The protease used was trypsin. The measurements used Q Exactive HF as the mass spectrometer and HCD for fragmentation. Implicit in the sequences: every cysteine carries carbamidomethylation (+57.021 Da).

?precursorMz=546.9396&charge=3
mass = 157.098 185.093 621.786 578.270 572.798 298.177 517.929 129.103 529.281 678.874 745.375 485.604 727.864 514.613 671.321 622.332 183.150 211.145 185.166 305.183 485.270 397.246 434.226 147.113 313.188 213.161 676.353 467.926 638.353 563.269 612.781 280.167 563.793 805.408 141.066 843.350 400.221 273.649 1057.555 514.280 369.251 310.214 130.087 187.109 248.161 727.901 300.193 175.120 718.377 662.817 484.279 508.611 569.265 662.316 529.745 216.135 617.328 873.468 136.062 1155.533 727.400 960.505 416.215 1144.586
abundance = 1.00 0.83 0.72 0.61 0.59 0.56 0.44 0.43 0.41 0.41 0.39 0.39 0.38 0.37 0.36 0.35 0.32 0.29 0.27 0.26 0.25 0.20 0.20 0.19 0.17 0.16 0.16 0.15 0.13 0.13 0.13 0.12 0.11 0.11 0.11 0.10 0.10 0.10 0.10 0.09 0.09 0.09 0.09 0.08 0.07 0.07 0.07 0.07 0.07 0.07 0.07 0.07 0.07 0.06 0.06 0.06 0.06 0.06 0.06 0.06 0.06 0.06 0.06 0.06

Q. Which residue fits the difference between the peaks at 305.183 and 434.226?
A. It works out to 129.043, which fits glutamate (E) (residue mass 129.043).

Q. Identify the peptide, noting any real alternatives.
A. SPLVSPSKS[+79.9663]LEEGTK
Match probability: 98%

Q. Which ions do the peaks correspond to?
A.
  157.10 a2
  185.09 b2
  621.79 y11++
  578.27 y10++
  572.80 y11-H3PO4++
  298.18 b3
  517.93 y14+++
  129.10 y1-H2O
  529.28 y10-H3PO4++
  678.87 y13-H3PO4++
  745.38 y7-H3PO4
  727.86 y13++
  671.32 y12++
  622.33 y12-H3PO4++
  183.15 PL-CO internal
  211.15 PL internal
  185.17 LV-CO internal
  305.18 y3
  397.25 b4
  434.23 y4
  147.11 y1
  313.19 PSK internal
  213.16 LV internal
  676.35 y6
  563.27 y5
  612.78 y11-H2O++
  280.17 b3-H2O
  843.35 y7
  400.22 SPSK internal
  1057.56 y10-H3PO4
  514.28 precursor-H3PO4+++
  369.25 a4
  310.21 PLV internal
  130.09 y1-NH3
  187.11 VS internal
  248.16 y2
  727.90 y14-H3PO4++ iso1
  300.19 LVS internal
  662.82 y12-H2O++ iso1
  484.28 b5
  569.27 y10-H2O++
  662.32 y12-H2O++
  529.75 y9++
  216.14 SK internal
  873.47 y8-H3PO4
  1155.53 y10
  727.40 y14-H3PO4++
  960.51 y9-H3PO4
  416.22 y4-H2O
  1144.59 y11-H3PO4